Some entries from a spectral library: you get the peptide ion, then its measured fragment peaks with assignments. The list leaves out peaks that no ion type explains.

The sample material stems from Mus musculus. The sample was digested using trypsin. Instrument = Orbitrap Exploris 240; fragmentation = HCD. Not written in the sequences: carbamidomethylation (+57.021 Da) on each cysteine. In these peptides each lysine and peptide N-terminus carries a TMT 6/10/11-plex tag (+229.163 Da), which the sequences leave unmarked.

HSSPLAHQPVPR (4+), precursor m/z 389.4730
(110.071,100.0) [Imm-H], (112.087,6.8) [Imm-R-17], (158.092,6.9) [y1-17]
(175.119,23.0) [y1], (184.117,13.1) [b1^2+], (218.629,5.9) [b2-18^2+]
(227.634,5.4) [b2^2+], (230.169,32.6) [intact tag], (255.145,12.3) [y2-17]
(262.145,6.8) [b3-18^2+], (272.171,17.6) [y2], (310.672,4.3) [b4-18^2+]
(339.233,3.8) [a1], (367.211,4.2) [y6^2+], (367.228,21.9) [b1]
(371.239,4.3) [y3], (454.261,5.0) [b2], (468.292,51.9) [y4]
(523.282,4.6) [b3-18], (541.292,8.4) [b3], (579.323,6.8) [y5-17]
(596.351,6.9) [y5], (733.410,7.0) [y6], (751.427,4.4) [b5]
(804.448,6.0) [y7], (822.467,10.6) [b6]
Match confidence: very high, 99%

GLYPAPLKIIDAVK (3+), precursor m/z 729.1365
(136.075,20.3) [Imm-Y], (230.169,93.1) [intact tag], (287.191,26.4) [b1]
(372.280,28.1) [a2], (376.275,60.7) [y1], (400.275,61.1) [b2]
(475.343,17.0) [y2], (535.343,27.2) [a3], (546.380,87.1) [y3]
(563.338,100.0) [b3], (622.920,14.8) [y7^2+], (649.914,50.9) [b8^2+]
(661.407,40.4) [y4], (703.434,11.4) [a5], (706.456,25.3) [b9^2+]
(731.427,38.4) [b5], (736.490,12.5) [int PAPLK], (762.998,12.0) [b10^2+]
(763.502,15.4) [y10^2+], (774.491,36.2) [y5], (812.032,60.5) [y11^2+]
(820.512,55.7) [b11^2+], (849.575,7.7) [int PAPLKI], (856.030,13.0) [b12^2+]
(856.532,17.0) [b12^2+ isotope], (887.576,25.3) [y6], (893.563,13.4) [y12^2+]
(894.065,19.3) [y12^2+ isotope], (905.565,11.8) [b13^2+], (909.595,9.3) [int PLKIID]
(941.562,6.9) [b7], (1454.967,8.9) [y9], (1623.063,6.6) [y11]
Match confidence: very high, 99%

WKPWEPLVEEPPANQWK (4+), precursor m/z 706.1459
(159.091,17.9) [Imm-W], (169.097,6.2) [int PA], (183.149,6.7) [int PL-28]
(195.113,8.2) [int PP], (211.144,11.2) [int PL], (229.118,6.4) [int VE]
(230.170,40.8) [intact tag], (259.092,6.9) [int EE], (266.150,11.8) [int PPA]
(283.140,7.0) [int PAN], (376.275,75.2) [y1], (380.193,12.1) [int PPAN]
(387.257,8.5) [b2^2+], (486.776,6.8) [y6^2+], (508.250,8.4) [int PPANQ]
(526.789,15.5) [y7-17^2+], (528.823,11.9) [b4^2+], (535.303,39.9) [y7^2+]
(562.355,63.9) [y2], (593.345,83.5) [b5^2+], (641.871,41.5) [b6^2+]
(673.388,10.1) [y3-17], (690.413,16.7) [y3], (698.413,100.0) [b7^2+]
(747.947,43.7) [b8^2+], (773.508,19.9) [b2], (787.430,6.7) [y4-17]
(804.456,19.6) [y4], (812.468,50.5) [b9^2+], (875.494,9.0) [y5]
(876.990,40.6) [b10^2+], (955.520,7.9) [y6-17], (972.547,14.0) [y6]
(1069.600,5.8) [y7], (1185.683,22.4) [b5]
Match confidence: very high, 98%

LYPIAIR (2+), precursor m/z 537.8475
(112.087,9.7) [Imm-R-17], (136.075,27.1) [Imm-Y], (157.133,12.3) [int IA-28]
(158.092,19.1) [y1-17], (175.119,100.0) [y1], (183.149,9.2) [int PI-28]
(185.128,8.8) [int IA], (211.144,7.0) [int PI], (230.169,79.8) [intact tag]
(261.123,4.7) [int YP], (271.176,11.8) [y2-17], (282.181,16.6) [int PIA]
(288.203,5.4) [y2], (315.259,25.3) [a1], (342.213,12.6) [y3-17]
(343.254,49.6) [b1], (374.206,4.4) [int YPI], (395.265,6.8) [int PIAI]
(445.244,5.0) [int YPIA], (478.321,7.8) [a2], (506.316,82.2) [b2]
(552.349,12.2) [y5-17], (569.376,30.9) [y5], (603.368,9.9) [b3]
(688.458,13.4) [a4], (716.453,41.7) [b4], (732.438,38.0) [y6]
(759.496,9.2) [a5], (787.490,48.1) [b5]
Match confidence: high, 95%

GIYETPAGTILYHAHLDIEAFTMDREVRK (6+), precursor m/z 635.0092
(110.071,86.6) [Imm-H], (120.081,75.5) [Imm-F], (136.075,43.1) [Imm-Y]
(141.102,38.2) [int PA-28], (169.097,20.5) [int PA], (209.103,24.6) [int HA]
(226.118,9.5) [int PAG], (230.170,38.5) [intact tag], (287.191,10.5) [b1]
(301.129,13.0) [int YH], (306.201,13.5) [y5^3+], (316.226,26.5) [y3^2+]
(372.280,16.6) [a2], (376.275,27.6) [y1], (400.275,52.4) [b2]
(458.797,18.7) [y5^2+], (535.345,11.5) [a3], (563.338,64.6) [b3]
(651.353,10.6) [y14^3+], (664.386,21.1) [a4], (692.380,100.0) [b4]
(697.034,25.2) [y15^3+], (720.717,24.1) [y16^3+], (741.405,12.8) [y10^2+]
(765.434,12.4) [a5], (766.402,29.5) [y17^3+], (793.428,44.2) [b5]
(820.758,17.9) [y18^3+], (858.454,11.7) [y19^3+], (862.470,15.1) [y12^2+]
(862.971,21.3) [y12^2+ isotope], (911.470,10.8) [y13-17^2+], (919.983,15.6) [y13^2+]
(976.526,25.4) [y14^2+], (1045.056,26.3) [y15^2+], (1080.573,21.6) [y16^2+]
Match confidence: very high, 99%